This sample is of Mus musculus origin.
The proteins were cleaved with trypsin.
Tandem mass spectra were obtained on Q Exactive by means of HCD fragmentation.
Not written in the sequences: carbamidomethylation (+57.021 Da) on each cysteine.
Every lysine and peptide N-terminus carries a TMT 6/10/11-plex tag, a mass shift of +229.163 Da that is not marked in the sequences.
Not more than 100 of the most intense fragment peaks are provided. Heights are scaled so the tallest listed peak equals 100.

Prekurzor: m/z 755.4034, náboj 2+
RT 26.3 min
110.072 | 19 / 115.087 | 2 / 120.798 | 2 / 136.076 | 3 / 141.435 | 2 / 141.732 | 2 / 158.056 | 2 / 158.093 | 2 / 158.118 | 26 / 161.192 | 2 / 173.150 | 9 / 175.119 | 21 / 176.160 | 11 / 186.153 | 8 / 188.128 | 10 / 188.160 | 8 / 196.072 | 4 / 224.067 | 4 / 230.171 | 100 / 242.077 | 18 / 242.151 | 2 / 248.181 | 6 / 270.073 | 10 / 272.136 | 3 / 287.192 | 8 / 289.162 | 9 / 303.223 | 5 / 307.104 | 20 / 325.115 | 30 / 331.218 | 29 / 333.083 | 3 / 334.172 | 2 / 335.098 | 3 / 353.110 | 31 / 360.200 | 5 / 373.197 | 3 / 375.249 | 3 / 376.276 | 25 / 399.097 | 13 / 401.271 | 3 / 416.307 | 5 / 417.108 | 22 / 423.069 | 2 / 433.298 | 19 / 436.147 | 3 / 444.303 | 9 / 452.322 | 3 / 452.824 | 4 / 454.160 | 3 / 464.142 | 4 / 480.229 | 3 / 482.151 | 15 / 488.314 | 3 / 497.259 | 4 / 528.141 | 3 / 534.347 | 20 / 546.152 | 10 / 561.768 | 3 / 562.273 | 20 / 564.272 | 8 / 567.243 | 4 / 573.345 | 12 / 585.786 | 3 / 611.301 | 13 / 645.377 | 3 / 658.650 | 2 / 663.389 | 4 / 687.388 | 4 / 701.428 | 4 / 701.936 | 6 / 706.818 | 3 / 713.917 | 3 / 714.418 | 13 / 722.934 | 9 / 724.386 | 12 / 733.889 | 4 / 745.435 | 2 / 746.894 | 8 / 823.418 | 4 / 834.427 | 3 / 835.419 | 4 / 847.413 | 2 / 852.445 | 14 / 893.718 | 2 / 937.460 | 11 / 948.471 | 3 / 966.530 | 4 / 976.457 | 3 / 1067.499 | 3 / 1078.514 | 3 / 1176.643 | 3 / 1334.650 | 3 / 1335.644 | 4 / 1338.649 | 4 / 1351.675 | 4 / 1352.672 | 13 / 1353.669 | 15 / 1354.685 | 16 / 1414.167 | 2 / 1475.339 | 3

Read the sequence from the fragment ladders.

A precursor at m/z 755.4034 with charge 2+ means a neutral mass of 1508.792 Da.

The y series goes from the C-terminus, and its starting value is water plus a proton (19.018):
y1 376.276: +357.258 = K(+229.16)
y2 433.298: +57.022 = G
y3 534.347: +101.049 = T
y4 663.389: +129.042 = E
y5 823.418: +160.029 = C(+57.02)
y6 937.460: +114.042 = N
Interval from the last y ion to the full peptide (MH+): 572.34 = residues not identified by this step

We read the b series from the N-terminus, starting from a proton (1.007):
b1 331.218: +330.211 = T with the terminal +229.16
b2 444.303: +113.085 = L/I
b3 573.345: +129.042 = tentatively E
b4 687.388: +114.043 = N
b5 847.413: +160.025 = C(+57.02)
b6 976.457: +129.044 = E
From the last b ion to the whole peptide (MH+, less water): 515.33 = residues not identified by this step

That gives TL[129.042 Da]NCETGK; these steps do not settle the rest. Each L may be isoleucine.

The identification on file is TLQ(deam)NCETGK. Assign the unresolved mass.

129.042: Q(deam), 129.043 by calculation
The whole peptide comes to 1508.791 Da, against 1508.792 measured.

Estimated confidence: firm, 99%
Peak labels: 376.276: y1; 433.298: y2; 534.347: y3; 663.389: y4; 823.418: y5; 937.460: y6; 331.218: b1; 444.303: b2; 573.345: b3; 687.388: b4; 847.413: b5; 976.457: b6; 645.377: y4-18; 303.223: a1; 416.307: a2; 948.471: a6; 746.894: precursor-17^2; 230.171: cleaved tag